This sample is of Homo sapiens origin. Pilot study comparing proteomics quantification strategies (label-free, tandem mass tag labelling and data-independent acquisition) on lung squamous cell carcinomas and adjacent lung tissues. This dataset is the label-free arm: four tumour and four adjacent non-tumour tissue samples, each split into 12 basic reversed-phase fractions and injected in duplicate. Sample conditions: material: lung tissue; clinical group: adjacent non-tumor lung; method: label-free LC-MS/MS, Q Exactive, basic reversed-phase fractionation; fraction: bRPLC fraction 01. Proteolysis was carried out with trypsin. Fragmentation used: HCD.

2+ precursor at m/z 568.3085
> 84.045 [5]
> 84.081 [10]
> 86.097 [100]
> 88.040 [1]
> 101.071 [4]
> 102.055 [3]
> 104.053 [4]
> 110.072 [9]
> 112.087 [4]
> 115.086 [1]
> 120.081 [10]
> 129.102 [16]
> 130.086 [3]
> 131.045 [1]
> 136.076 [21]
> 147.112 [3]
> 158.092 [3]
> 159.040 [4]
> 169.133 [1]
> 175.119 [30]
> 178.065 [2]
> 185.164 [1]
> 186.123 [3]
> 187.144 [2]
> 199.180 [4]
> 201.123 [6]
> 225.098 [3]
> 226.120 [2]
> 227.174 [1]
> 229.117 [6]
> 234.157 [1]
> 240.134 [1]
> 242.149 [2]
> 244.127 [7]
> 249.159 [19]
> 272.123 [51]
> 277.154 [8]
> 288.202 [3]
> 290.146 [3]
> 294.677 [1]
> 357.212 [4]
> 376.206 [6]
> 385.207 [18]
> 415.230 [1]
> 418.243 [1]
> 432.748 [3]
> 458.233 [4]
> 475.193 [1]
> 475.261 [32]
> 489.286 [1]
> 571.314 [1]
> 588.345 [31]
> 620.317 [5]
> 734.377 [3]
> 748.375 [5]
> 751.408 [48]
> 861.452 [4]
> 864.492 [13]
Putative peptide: [Carbamyl]-DLLYIGKDR
Posterior probability: 99%
Close rivals: nothing close
PTMs: carbamylation on the N-terminus
Formula: C50H82N14O16
Theoretical neutral mass: 1134.6033 Da
Error: -0.8 ppm
Taxon: Homo sapiens
Precursor neutral mass: 1134.602 Da
Labelled peaks:
* 175.119 = y1
* 290.146 = y2
* 418.243 = y3
* 475.261 = y4
* 588.345 = y5
* 294.677 = y5^2
* 751.408 = y6
* 376.206 = y6^2
* 864.492 = y7
* 432.748 = y7^2
* 159.040 = b1
* 272.123 = b2
* 385.207 = b3
* 158.092 = y1-NH3
* 458.233 = y4-NH3
* 571.314 = y5-NH3
* 734.377 = y6-NH3
* 415.230 = b7-NH3^2
* 131.045 = a1
* 244.127 = a2
* 357.212 = a3
* 186.123 = GK internal
* 199.180 = LL-CO internal
* 227.174 = LL internal
* 249.159 = LY-CO internal
* 277.154 = LY internal
* 84.081 = immonium K-NH3
* 86.097 = immonium L/I
* 88.040 = immonium D
* 112.087 = immonium R-NH3
* 136.076 = immonium Y